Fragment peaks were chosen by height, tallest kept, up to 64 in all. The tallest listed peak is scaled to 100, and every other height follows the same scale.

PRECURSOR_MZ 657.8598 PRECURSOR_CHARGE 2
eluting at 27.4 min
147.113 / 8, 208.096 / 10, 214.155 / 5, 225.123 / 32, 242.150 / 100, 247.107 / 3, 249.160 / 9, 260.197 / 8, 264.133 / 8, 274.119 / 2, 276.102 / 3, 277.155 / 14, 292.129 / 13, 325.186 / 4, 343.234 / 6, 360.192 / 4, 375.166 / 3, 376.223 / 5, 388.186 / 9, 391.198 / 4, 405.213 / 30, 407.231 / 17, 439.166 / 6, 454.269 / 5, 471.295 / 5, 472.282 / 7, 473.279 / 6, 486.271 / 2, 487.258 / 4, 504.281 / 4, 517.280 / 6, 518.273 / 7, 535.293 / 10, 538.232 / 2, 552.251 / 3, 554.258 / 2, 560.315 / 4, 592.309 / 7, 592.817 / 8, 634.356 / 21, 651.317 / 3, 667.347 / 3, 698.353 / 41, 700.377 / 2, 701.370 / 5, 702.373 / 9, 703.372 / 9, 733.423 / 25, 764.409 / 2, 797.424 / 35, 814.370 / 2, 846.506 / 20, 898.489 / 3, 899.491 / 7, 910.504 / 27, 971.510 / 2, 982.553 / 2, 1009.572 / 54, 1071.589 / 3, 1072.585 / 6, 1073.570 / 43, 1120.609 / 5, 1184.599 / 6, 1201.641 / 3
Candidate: IQYLVYQM[Oxidation]LK
Assignment confidence: firm, 99%
Mods: oxidation on M8
Calculated monoisotopic mass: 1313.7053 Da
Precursor error: -0.2 ppm
Cleavages seen: 8 of 9
Organism: Homo sapiens
Assigned peaks:
147.113 / 8 (y1), 208.096 / 10 (n/a), 214.155 / 5 (a2), 225.123 / 32 (b2-NH3), 242.150 / 100 (b2), 247.107 / 3 (n/a), 249.160 / 9 (internal-YL-CO), 260.197 / 8 (y2), 264.133 / 8 (internal-QY-CO), 274.119 / 2 (n/a), 276.102 / 3 (internal-QM[Oxidation]), 277.155 / 14 (internal-YL), 292.129 / 13 (internal-QY), 325.186 / 4 (n/a), 343.234 / 6 (y3-CH4SO), 360.192 / 4 (n/a), 375.166 / 3 (n/a), 376.223 / 5 (internal-YLV), 388.186 / 9 (b3-NH3), 391.198 / 4 (internal-VYQ), 405.213 / 30 (b3), 407.231 / 17 (y3), 439.166 / 6 (internal-YQM[Oxidation]), 454.269 / 5 (n/a), 471.295 / 5 (y4-CH4SO), 472.282 / 7 (n/a), 473.279 / 6 (n/a), 486.271 / 2 (n/a), 487.258 / 4 (n/a), 504.281 / 4 (internal-QYLV), 517.280 / 6 (y4-H2O), 518.273 / 7 (n/a), 535.293 / 10 (y4), 538.232 / 2 (internal-VYQM[Oxidation]), 552.251 / 3 (internal-YQM[Oxidation]L), 554.258 / 2 (n/a), 560.315 / 4 (n/a), 592.309 / 7 (n/a), 592.817 / 8 (n/a), 634.356 / 21 (y5-CH4SO), 651.317 / 3 (n/a), 667.347 / 3 (n/a), 698.353 / 41 (y5), 700.377 / 2 (n/a), 701.370 / 5 (n/a), 702.373 / 9 (n/a), 703.372 / 9 (n/a), 733.423 / 25 (y6-CH4SO), 764.409 / 2 (n/a), 797.424 / 35 (y6), 814.370 / 2 (n/a), 846.506 / 20 (y7-CH4SO), 898.489 / 3 (n/a), 899.491 / 7 (n/a), 910.504 / 27 (y7), 971.510 / 2 (n/a), 982.553 / 2 (n/a), 1009.572 / 54 (y8-CH4SO), 1071.589 / 3 (n/a), 1072.585 / 6 (n/a), 1073.570 / 43 (y8), 1120.609 / 5 (n/a), 1184.599 / 6 (y9-NH3), 1201.641 / 3 (n/a)

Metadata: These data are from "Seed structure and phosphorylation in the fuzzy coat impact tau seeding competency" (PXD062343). Sampled organism(s): Homo sapiens. Experimental condition: treatment: SAPK4 (MAPK13) kinase. Digestion enzyme: trypsin. MS instrument: Orbitrap Exploris 480 | fragmentation: HCD.